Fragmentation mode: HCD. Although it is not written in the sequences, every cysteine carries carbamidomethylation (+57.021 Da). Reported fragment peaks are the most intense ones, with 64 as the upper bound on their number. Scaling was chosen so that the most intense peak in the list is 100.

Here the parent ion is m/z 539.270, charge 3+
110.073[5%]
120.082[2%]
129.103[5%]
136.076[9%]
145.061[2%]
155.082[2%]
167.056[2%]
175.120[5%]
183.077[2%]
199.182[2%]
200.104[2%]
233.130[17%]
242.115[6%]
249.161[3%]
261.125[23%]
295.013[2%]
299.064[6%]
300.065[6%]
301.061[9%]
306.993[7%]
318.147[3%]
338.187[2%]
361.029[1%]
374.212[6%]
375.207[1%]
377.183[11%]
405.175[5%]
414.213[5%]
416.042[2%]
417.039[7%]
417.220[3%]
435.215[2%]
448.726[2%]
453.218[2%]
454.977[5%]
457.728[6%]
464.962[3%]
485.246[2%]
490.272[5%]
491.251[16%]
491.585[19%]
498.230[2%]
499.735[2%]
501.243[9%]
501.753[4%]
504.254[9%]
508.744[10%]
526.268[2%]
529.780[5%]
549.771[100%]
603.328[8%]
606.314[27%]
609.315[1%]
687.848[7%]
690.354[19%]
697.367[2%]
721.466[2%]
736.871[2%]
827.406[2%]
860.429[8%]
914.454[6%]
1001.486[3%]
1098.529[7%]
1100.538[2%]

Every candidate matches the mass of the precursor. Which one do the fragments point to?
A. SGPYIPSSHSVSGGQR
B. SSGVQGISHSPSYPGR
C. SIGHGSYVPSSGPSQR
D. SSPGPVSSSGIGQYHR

Selected: A, SGPYIPSSHSVSGGQR. Looking at matched b and y ions, we get 18 for A, 2 for B, 2 for C and 1 for D.

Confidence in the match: firm
Fragment annotation:
ion	m/z
y1	175.120
y4	417.220
y5	504.254
y6	603.328
y7	690.354
y8	827.406
y8(2+)	414.213
y9	914.454
y9(2+)	457.728
y10	1001.486
y10(2+)	501.243
y11	1098.529
y11(2+)	549.771
y12(2+)	606.314
y13(2+)	687.848
y14(3+)	491.251
b2	145.061
b3	242.115
b4	405.175
y9-H2O(2+)	448.726
b10-H2O(2+)	498.230
a4	377.183
internal GP	155.082
internal PY-CO	233.130
internal PY	261.125
internal GPY	318.147
internal PYI	374.212
H immonium	110.073
Y immonium	136.076
y14(3+) isotope	491.585